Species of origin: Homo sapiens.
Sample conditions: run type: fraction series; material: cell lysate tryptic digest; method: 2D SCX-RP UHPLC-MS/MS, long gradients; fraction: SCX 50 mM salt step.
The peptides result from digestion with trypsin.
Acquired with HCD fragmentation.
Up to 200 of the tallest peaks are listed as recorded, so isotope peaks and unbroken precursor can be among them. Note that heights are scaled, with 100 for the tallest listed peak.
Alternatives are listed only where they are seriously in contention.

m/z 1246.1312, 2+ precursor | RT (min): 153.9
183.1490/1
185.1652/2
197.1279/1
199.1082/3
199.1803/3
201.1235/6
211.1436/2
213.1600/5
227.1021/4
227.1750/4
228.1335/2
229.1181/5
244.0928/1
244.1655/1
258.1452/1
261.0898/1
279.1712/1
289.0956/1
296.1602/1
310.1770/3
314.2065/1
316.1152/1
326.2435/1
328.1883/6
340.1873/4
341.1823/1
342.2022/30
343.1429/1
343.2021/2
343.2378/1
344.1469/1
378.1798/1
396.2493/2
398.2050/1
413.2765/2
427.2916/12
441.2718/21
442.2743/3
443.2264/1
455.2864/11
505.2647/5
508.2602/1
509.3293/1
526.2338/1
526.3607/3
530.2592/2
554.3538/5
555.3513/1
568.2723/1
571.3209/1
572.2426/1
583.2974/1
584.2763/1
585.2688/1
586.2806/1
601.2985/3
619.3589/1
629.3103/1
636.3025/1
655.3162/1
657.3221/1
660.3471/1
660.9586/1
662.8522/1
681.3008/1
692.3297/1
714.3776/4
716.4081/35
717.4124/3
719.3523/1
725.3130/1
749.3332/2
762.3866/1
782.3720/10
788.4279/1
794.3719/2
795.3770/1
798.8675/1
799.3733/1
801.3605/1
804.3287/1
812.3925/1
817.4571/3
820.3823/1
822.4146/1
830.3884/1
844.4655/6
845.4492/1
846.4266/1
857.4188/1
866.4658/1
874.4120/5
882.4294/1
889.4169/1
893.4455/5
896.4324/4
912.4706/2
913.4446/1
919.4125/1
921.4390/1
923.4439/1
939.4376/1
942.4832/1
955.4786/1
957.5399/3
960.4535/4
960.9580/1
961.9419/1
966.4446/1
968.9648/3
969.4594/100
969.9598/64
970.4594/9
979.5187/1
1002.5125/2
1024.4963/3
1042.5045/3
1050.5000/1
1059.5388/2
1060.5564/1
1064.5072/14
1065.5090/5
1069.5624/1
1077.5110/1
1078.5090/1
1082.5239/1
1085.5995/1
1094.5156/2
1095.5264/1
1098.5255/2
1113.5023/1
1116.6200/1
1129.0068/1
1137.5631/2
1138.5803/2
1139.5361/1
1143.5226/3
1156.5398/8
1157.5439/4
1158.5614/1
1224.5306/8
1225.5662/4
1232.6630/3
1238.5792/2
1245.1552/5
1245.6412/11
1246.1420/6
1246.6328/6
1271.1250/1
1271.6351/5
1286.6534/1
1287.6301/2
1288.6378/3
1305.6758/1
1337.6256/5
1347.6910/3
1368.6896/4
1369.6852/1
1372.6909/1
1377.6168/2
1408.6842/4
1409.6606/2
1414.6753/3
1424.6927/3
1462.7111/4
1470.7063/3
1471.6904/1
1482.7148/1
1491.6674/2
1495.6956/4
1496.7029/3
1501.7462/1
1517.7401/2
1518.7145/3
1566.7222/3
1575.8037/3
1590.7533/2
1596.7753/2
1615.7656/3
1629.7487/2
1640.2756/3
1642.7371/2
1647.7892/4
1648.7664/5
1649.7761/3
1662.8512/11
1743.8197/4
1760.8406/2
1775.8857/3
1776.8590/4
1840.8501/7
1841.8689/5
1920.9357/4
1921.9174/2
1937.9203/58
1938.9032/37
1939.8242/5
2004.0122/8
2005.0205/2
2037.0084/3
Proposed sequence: ILDIVPPTFSALC[+57.0215]PAN[+0.9840]PTC[+57.0215]IYK
Certainty: 99%
Modified residues: carbamidomethylation on C13, deamidation on N16 and carbamidomethylation on C19
Molecular formula: C114H179N25O33S2
Theoretical neutral mass: 2490.2539 Da
Matched intensity: 53%
Backbone bonds with an ion: 15 of 21
Source protein: Nuclear cap-binding protein subunit 1 (NCBP1, Q09161)
Taxon: Homo sapiens
Annotated peaks: 185.17 is IV-CO internal; 197.13 is VP internal; 199.11 is PT internal; 199.18 is a2; 201.12 is LD-CO internal; 213.16 is IV internal; 227.18 is b2; 229.12 is LD internal; 296.16 is PPT internal; 310.18 is y2; 314.21 is a3; 328.19 is DIV internal; 342.20 is b3; 343.20 is b3 13C; 427.29 is a4; 441.27 is LDIV internal; 442.27 is LDIV internal 13C; 443.23 is PPTF internal; 455.29 is b4; 526.36 is a5; 530.26 is PPTFS internal; 554.35 is b5; 583.30 is y4; 601.30 is PPTFSA internal; 896.43 is y7; 960.45 is y17-H2O²⁺; 960.96 is y17-H2O²⁺ 13C; 969.46 is y17²⁺; 969.96 is y17²⁺ 13C; 970.46 is y17²⁺ 13C2; 1064.51 is y9; 1065.51 is y9 13C; 1224.53 is y10; 1246.14 is p²⁺; 1246.63 is p²⁺ 13C; 1337.63 is y11; 1408.68 is y12; 1495.70 is y13; 1496.70 is y13 13C; 1642.74 is y14; 1743.82 is y15; 1840.85 is y16; 1841.87 is y16 13C; 1937.92 is y17; 2037.01 is y18